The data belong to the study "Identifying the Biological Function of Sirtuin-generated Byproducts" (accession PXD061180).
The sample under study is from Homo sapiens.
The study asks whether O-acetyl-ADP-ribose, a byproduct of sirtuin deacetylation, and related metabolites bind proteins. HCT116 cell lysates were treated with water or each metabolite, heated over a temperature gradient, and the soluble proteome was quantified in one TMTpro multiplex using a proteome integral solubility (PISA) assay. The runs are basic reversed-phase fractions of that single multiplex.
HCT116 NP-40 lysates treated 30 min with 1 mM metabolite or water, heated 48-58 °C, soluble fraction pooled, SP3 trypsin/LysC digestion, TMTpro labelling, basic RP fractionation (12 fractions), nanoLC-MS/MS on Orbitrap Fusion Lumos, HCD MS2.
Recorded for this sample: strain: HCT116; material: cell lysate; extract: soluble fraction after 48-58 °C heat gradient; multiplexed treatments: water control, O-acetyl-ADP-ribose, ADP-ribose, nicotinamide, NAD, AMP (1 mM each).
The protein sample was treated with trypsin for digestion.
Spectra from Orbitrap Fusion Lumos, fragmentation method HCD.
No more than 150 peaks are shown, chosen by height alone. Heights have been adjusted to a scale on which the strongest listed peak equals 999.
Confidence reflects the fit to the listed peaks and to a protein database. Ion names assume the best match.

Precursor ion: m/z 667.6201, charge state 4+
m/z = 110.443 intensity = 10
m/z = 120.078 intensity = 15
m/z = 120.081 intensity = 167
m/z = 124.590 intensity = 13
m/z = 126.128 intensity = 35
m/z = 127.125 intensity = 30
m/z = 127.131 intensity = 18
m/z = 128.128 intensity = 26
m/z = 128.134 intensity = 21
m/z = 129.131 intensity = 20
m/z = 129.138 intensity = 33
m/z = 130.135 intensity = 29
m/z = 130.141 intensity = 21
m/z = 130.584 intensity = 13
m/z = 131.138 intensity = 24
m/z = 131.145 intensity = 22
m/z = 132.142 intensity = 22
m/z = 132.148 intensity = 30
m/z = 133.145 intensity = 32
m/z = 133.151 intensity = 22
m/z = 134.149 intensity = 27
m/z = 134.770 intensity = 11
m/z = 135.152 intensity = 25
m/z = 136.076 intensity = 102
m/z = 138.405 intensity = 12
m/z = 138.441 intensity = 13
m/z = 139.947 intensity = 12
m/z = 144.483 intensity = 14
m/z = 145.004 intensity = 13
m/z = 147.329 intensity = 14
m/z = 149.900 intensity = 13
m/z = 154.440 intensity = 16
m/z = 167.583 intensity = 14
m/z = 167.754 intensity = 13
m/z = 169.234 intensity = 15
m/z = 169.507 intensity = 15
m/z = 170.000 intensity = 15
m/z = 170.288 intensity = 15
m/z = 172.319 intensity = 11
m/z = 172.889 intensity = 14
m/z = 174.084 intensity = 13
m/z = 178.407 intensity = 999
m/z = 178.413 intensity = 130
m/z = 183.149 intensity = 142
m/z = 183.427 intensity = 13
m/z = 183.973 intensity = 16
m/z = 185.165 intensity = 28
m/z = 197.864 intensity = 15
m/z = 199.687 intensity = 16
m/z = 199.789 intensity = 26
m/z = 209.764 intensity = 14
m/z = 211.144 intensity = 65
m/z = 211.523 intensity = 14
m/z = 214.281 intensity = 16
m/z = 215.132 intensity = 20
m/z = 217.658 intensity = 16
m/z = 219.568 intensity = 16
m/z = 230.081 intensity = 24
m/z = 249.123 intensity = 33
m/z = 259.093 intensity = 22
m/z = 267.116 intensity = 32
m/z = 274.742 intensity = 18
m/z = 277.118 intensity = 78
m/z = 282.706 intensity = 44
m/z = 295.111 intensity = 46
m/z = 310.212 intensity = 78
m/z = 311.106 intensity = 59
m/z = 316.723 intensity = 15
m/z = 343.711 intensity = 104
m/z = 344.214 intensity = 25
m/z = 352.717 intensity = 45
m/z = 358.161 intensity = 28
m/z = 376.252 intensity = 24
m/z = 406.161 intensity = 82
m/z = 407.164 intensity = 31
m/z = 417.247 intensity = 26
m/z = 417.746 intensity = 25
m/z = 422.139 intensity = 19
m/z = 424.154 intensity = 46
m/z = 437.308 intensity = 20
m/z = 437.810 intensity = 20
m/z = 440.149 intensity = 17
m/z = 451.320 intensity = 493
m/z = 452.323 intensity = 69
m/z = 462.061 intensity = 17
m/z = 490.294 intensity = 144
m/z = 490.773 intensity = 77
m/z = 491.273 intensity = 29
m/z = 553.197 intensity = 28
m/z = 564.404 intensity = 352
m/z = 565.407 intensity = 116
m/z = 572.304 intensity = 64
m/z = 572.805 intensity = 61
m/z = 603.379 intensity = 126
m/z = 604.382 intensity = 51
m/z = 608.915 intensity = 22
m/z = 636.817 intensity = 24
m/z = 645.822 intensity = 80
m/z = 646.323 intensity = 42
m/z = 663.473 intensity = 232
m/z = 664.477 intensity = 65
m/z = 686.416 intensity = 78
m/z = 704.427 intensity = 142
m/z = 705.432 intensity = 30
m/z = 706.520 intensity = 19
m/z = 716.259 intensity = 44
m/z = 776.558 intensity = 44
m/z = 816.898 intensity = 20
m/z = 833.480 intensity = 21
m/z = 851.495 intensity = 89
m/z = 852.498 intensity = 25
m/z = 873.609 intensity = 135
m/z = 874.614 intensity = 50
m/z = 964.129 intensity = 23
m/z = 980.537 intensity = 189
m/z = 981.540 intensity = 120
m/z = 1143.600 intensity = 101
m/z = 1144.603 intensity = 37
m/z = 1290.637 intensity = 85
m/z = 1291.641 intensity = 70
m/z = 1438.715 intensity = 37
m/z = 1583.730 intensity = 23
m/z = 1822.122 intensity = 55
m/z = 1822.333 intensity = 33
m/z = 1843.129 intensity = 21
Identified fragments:
451.320	y1
564.404	y2
282.706	y2^2+
663.473	y3
776.558	y4
873.609	y5
437.308	y5^2+
376.252	b1
490.294	b2
603.379	b3
704.427	b4
851.495	b5
980.537	b6
1143.600	b7
1290.637	b8
686.416	b4-H2O
833.480	b5-H2O
183.149	internal PI-CO
211.144	internal PI
249.123	internal TF
259.093	internal EE
267.116	internal M(+15.99)F-CO
277.118	internal FE
295.111	internal M(+15.99)F
310.212	internal VPI
311.106	internal YM(+15.99)
358.161	internal EEV
406.161	internal FEE
422.139	internal EYM(+15.99)-H2O
424.154	internal M(+15.99)FE
440.149	internal EYM(+15.99)
553.197	internal M(+15.99)FEE
120.081	imm. F
136.076	imm. Y
126.128	reporter
127.125	reporter
127.131	reporter
128.128	reporter
128.134	reporter
129.131	reporter
129.138	reporter
130.135	reporter
130.141	reporter
131.138	reporter
131.145	reporter
132.142	reporter
132.148	reporter
133.145	reporter
133.151	reporter
134.149	reporter
135.152	reporter
407.164	internal FEE iso1
437.810	y5^2+ iso1
452.323	y1 iso1
565.407	y2 iso1
604.382	b3 iso1
664.477	y3 iso1
705.432	b4 iso1
852.498	b5 iso1
874.614	y5 iso1
981.540	b6 iso1
1144.603	b7 iso1
1291.641	b8 iso1
Rank 1: (+304.21)-ANITFEYM(+15.99)FEEVPIVIK(+304.21), probability 0.99
Formula: C113[13C]14H197N21[15N]4O34S
Theoretical neutral mass: 2666.4527 Da
Mass error: -0.5 ppm
Share of listed intensity explained: 63%
Source protein: Eukaryotic translation initiation factor 3 subunit H (EIF3H, O15372)
Measured neutral mass: 2666.451 Da